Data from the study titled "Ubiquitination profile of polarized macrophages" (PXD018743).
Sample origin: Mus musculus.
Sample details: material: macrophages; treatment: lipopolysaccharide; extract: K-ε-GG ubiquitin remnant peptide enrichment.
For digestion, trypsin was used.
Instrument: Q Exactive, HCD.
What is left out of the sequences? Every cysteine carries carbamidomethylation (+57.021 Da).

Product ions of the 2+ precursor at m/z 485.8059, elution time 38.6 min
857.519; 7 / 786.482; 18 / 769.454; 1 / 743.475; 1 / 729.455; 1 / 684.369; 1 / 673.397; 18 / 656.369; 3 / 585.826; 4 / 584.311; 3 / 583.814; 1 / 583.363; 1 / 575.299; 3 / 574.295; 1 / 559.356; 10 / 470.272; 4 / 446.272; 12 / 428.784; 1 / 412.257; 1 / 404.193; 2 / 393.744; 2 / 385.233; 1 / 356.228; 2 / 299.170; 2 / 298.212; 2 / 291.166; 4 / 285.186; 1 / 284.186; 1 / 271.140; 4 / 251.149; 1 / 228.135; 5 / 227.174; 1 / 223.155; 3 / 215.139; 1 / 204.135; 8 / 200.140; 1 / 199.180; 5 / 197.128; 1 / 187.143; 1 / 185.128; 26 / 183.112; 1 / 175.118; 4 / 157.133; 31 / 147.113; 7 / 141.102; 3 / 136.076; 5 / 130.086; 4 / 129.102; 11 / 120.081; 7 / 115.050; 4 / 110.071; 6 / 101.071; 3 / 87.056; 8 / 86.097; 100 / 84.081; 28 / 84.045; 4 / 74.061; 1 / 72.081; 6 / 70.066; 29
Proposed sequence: LALNLK[GG]GK [very strong]
Elemental formula: C43H79N13O12; Mass error: +0.1 ppm; Matched intensity: 72%; Protein: Interferon-induced very large GTPase 1 (Gvin1, Q80SU7); Residues whose order the peaks leave open: none
Labelled peaks:
147.113  y1
204.135  y2
446.272  y3
559.356  y4
673.397  y5
786.482  y6
393.744  y6++
857.519  y7
185.128  b2
298.212  b3
412.257  b4
129.102  y1-H2O
130.086  y1-NH3
656.369  y5-NH3
769.454  y6-NH3
385.233  y6-NH3++
157.133  a2
200.140  int(LN-CO)
228.135  int(LN)
299.170  int(ALN)
356.228  int(LK[GG])
470.272  int(NLK[GG])
84.081  imm K-NH3
86.097  imm L/I
87.056  imm N